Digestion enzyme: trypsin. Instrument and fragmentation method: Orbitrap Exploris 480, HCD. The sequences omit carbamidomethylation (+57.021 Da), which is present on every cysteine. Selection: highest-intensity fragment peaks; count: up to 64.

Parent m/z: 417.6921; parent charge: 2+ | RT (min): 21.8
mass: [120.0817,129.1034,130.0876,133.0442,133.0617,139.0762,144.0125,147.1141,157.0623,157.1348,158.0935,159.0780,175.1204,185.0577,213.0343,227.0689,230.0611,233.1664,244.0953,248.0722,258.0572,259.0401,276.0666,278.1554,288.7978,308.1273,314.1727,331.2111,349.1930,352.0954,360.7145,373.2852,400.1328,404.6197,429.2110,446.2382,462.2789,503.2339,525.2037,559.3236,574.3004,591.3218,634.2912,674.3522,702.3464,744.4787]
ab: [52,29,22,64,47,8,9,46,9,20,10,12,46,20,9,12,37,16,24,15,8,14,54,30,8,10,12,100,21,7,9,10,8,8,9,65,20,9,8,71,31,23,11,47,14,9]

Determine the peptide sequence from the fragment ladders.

Neutral precursor mass: 833.370 Da, from m/z 417.6921 at charge 2+.

y series, C-terminal end first, starting from the mass of water plus a proton (19.018):
y1 175.1204: +156.1026 = R
y? 331.2111: +156.0907 = a gap, perhaps R, or G + V
y? 446.2382: +115.0271 = D
y? 559.3236: +113.0854 = L/I
y? 674.3522: +115.0286 = D
What remains between the final y ion and the whole peptide (MH+)? 160.02 = C(+57.02)

Reading, N- to C-terminus: CDLD[156.0907 Da]R (unresolved stretches are given as masses). Mass does not tell L from I, so L stands for either.

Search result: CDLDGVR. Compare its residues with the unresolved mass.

156.0907: GV, 156.090 by calculation
Peptide mass: 833.370 Da (calculated).

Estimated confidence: firm, 99%
Annotated peaks: 133.0442 a(1) | 158.0935 y(1)-NH3 | 175.1204 y(1) | 248.0722 a(2) | 258.0572 b(2)-H2O | 276.0666 b(2) | 331.2111 y(3) | 429.2110 y(4)-NH3 | 446.2382 y(4) | 559.3236 y(5) | 674.3522 y(6)